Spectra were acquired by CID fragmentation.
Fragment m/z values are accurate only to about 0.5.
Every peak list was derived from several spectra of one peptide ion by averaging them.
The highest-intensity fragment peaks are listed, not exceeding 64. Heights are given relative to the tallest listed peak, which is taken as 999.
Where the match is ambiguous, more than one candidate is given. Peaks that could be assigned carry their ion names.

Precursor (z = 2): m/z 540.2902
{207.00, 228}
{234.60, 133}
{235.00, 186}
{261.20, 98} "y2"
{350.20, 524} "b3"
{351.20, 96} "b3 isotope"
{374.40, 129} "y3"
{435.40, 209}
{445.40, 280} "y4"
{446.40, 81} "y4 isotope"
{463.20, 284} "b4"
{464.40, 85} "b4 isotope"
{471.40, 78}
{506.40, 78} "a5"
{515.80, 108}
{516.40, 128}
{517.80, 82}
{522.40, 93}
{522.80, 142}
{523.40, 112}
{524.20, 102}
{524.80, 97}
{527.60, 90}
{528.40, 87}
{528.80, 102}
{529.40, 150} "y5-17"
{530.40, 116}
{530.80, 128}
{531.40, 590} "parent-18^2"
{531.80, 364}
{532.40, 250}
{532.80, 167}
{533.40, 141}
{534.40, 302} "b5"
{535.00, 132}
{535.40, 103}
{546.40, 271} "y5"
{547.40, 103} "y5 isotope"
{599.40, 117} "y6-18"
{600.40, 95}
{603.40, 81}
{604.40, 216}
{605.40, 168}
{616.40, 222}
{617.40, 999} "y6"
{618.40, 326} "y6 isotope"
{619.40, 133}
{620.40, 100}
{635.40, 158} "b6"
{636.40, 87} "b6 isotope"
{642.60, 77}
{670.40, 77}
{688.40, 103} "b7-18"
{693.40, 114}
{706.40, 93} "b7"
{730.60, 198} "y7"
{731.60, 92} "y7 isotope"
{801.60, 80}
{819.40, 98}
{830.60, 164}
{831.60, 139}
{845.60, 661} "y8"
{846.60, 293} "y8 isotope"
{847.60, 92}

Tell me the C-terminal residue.
Lysine, i.e. K.

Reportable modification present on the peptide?
None to report.

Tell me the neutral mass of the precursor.
That works out to 1078.566 Da: (m/z − 1.00728) × 2.

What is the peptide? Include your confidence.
{"SFDIATALNK": "99%"}

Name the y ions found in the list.
y2, y3, y4, y5, y6, y7 and y8.

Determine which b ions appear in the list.
b3, b4, b5, b6 and b7.